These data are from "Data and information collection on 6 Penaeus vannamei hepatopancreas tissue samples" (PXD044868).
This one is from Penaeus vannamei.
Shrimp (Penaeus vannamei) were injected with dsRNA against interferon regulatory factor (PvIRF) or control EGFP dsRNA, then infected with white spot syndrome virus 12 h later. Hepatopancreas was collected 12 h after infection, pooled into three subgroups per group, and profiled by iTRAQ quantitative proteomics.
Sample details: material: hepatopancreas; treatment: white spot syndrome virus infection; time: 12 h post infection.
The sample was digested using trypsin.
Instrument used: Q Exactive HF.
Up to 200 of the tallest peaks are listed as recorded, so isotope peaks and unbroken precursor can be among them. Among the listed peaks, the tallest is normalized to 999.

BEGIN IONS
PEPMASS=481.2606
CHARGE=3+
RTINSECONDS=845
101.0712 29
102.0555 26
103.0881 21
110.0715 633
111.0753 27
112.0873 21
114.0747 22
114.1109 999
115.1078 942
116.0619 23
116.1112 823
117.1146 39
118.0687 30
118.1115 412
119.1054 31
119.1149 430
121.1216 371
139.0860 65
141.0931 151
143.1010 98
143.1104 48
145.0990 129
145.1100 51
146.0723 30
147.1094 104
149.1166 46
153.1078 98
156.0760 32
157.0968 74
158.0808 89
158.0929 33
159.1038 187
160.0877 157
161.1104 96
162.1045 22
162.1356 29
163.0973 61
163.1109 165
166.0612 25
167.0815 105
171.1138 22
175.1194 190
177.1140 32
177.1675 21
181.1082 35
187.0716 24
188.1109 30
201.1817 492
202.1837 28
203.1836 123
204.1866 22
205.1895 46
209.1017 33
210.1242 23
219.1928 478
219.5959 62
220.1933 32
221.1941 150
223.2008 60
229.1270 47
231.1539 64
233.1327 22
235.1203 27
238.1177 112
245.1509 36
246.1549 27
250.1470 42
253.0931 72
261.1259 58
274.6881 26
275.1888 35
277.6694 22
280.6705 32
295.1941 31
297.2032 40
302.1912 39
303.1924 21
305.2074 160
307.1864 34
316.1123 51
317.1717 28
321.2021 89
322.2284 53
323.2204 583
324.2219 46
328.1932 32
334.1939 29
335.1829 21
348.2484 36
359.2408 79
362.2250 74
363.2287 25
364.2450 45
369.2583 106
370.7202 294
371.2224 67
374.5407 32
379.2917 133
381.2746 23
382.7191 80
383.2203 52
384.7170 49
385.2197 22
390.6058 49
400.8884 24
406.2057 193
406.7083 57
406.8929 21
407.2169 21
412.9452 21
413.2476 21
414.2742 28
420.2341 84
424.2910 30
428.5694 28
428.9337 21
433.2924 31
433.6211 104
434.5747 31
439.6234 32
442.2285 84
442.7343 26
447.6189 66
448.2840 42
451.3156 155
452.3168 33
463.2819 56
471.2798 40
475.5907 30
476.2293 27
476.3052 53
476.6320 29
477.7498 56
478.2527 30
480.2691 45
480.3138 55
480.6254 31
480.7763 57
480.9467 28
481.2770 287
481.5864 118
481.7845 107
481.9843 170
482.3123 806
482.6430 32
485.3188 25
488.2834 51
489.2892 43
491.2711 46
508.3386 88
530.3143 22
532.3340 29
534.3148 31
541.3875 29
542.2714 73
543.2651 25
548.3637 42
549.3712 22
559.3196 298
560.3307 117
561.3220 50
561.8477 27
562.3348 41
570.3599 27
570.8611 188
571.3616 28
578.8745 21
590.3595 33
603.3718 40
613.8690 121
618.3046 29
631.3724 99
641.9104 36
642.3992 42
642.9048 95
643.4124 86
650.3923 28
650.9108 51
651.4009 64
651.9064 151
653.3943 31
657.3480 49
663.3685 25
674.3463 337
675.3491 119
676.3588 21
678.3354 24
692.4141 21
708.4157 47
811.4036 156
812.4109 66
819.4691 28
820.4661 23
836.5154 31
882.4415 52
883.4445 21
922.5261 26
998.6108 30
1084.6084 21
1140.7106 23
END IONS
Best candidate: [+304.2054]-PSAAHDAEIAR
Match probability: 0.99
Calculated monoisotopic mass: 1440.7628 Da
Precursor error: -2.0 ppm
Intensity explained: 40%
Measured neutral mass: 1440.760 Da
Ion assignments: imm(E) = 102.0555 | imm(H) = 110.0715 | imm(H) 13C = 111.0753 | imm(R-NH3) = 112.0873 | reporter ion = 114.1109 | reporter ion = 115.1078 | reporter ion = 116.1112 | reporter ion = 117.1146 | reporter ion = 118.1115 | reporter ion = 119.1054 | reporter ion = 119.1149 | reporter ion = 121.1216 | y1-NH3 = 158.0929 | y1 = 175.1194 | y2-NH3 = 229.1270 | int(DAE) = 316.1123 | y3 = 359.2408 | b5++ = 384.7170 | b5++ 13C = 385.2197 | y7++ = 406.2057 | y7++ 13C = 406.7083 | b6++ = 442.2285 | b6++ 13C = 442.7343 | b2-H2O = 471.2798 | parent-NH3+++ = 475.5907 | b7++ = 477.7498 | b7++ 13C = 478.2527 | y4 = 488.2834 | a3 = 532.3340 | b8++ = 542.2714 | y5 = 559.3196 | b3 = 560.3307 | a4 = 603.3718 | b4 = 631.3724 | y6 = 674.3463 | y6 13C = 675.3491 | y6 13C2 = 676.3588 | y7 = 811.4036 | y7 13C = 812.4109 | y8 = 882.4415 | y8 13C = 883.4445